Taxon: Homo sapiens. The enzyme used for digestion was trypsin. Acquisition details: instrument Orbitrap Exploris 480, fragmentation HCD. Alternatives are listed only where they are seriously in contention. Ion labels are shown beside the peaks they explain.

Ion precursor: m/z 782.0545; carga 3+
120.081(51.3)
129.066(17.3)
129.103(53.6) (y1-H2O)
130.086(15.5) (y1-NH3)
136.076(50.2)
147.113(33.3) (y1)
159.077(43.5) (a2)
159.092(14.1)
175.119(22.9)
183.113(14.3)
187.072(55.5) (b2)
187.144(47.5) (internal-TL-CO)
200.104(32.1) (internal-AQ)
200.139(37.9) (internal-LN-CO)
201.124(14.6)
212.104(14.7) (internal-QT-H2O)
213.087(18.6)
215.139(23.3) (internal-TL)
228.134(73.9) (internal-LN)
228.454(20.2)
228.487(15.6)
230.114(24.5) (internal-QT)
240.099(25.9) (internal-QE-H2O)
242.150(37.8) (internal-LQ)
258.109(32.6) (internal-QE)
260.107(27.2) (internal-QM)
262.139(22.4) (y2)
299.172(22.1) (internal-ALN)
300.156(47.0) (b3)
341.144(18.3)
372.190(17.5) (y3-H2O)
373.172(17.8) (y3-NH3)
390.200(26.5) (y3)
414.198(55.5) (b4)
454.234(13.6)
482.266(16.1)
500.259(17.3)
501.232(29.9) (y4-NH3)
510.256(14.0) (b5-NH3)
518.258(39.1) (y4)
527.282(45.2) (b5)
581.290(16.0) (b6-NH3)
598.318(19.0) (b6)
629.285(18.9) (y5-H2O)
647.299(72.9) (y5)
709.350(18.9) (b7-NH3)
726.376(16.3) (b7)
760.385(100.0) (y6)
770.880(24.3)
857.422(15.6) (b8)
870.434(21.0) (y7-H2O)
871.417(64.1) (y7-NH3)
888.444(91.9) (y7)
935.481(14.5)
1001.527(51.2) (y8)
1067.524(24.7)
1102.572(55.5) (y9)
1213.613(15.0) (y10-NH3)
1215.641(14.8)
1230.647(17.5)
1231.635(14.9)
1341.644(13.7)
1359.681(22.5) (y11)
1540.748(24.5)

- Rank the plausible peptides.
  DALNLAQMQEQTLQLEQQS(fo)K [90%]

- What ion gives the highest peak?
  m/z 760.385 is identified as y6, representing the last 6 residues (LEQQSK), charge 1+.

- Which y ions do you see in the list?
  y1, y2, y3, y4, y5, y6, y7, y8, y9 and y11.

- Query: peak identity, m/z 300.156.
  Assignment for m/z 300.156: b3, i.e. the first 3 residues (DAL), charge 1+.